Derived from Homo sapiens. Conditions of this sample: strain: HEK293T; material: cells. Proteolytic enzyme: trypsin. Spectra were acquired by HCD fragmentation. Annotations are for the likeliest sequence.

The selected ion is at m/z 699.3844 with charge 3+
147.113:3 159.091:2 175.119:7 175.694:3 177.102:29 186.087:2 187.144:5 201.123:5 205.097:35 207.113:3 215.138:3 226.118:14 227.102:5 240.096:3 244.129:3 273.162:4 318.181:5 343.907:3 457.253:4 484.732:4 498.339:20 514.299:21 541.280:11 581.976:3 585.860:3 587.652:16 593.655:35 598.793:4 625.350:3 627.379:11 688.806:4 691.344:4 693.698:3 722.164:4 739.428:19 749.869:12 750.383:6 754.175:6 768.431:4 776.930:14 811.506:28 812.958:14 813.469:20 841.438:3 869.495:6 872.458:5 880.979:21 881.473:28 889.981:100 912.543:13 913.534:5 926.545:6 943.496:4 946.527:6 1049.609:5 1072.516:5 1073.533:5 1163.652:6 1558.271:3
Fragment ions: 889.981 (y15++); 205.097 (b2); 593.655 (y15+++); 177.102 (a2); 811.506 (y7); 881.473 (y15-NH3++); 880.979 (y15-H2O++); 498.339 (y4); 776.930 (y13++); 912.543 (y8); 627.379 (y5); 175.119 (y1); 946.527 (y16++); 1163.652 (y10); 187.144 (int(TL-CO)); 227.102 (int(PE)); 1049.609 (y9); 318.181 (b3); 691.344 (b12-NH3++); 693.698 (precursor-NH3+++); 215.138 (int(TL))
Suggested sequence: GFLPENKFNHTLAEPILR
Reliability: 0.99
Formula: C97H150N26O26 | Theoretical neutral mass: 2095.1215 Da | Mass error: +4.7 ppm | Cleavages seen: 10 of 17 | Protein match: Chromodomain-helicase-DNA-binding protein 6 (CHD6, Q8TD26) | Protein positions: 2418-2435 | Species: Homo sapiens | Precursor neutral mass: 2095.131 Da